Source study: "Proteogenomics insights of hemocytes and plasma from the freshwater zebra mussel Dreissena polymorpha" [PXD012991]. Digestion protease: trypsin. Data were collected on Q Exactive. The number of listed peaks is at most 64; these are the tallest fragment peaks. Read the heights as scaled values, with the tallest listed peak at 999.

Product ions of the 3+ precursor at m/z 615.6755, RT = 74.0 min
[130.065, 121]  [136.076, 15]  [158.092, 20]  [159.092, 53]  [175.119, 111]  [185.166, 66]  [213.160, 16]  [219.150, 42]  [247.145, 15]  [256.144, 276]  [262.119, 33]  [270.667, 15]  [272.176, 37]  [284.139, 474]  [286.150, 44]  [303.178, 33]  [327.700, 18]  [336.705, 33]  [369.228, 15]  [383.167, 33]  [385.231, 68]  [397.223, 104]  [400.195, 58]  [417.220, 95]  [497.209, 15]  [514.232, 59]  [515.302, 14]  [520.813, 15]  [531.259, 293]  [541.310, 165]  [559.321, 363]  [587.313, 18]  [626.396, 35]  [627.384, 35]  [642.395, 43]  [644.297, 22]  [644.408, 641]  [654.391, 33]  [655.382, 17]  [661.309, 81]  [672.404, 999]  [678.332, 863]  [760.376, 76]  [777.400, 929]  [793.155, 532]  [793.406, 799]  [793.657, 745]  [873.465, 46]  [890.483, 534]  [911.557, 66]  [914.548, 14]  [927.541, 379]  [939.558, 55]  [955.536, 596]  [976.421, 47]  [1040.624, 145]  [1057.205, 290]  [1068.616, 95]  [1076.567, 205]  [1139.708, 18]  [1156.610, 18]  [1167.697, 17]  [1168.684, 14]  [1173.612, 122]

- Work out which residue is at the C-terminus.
  Residue: arginine (R).

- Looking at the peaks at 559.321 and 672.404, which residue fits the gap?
  They sit 113.083 apart, and that matches leucine or isoleucine (L/I) (residue mass 113.084).

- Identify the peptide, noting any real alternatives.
  RTITSIPWIVFNNQR (near certain, 99%)

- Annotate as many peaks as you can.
  175.119 (y1) | 303.178 (y2) | 417.220 (y3) | 531.259 (y4) | 678.332 (y5) | 777.400 (y6) | 890.483 (y7) | 1076.567 (y8) | 1173.612 (y9) | 587.313 (y9^2) | 559.321 (b5) | 672.404 (b6) | 336.705 (b6^2) | 385.231 (b7^2) | 955.536 (b8) | 1068.616 (b9) | 1167.697 (b10) | 158.092 (y1-17) | 286.150 (y2-17) | 400.195 (y3-17) | 514.232 (y4-17) | 661.309 (y5-17) | 760.376 (y6-17) | 873.465 (y7-17) | 541.310 (b5-18) | 654.391 (b6-18) | 655.382 (b6-17) | 327.700 (b6-18^2) | 644.408 (a6) | 927.541 (a8) | 1040.624 (a9) | 185.166 (int IV-28) | 213.160 (int IV) | 219.150 (int VF-28) | 247.145 (int VF) | 256.144 (int PW-28) | 262.119 (int FN) | 284.139 (int PW) | 397.223 (int IPW) | 159.092 (Imm-W)

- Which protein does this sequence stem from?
  Uncharacterized protein (DPMN_037633, A0A9D4MFQ2), residues 77 to 91.

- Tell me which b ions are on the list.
  b5, b6, b7, b8, b9 and b10.

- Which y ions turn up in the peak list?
  y1, y2, y3, y4, y5, y6, y7, y8 and y9.

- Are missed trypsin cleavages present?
  The enzyme failed to cut after R1, giving a count of 1.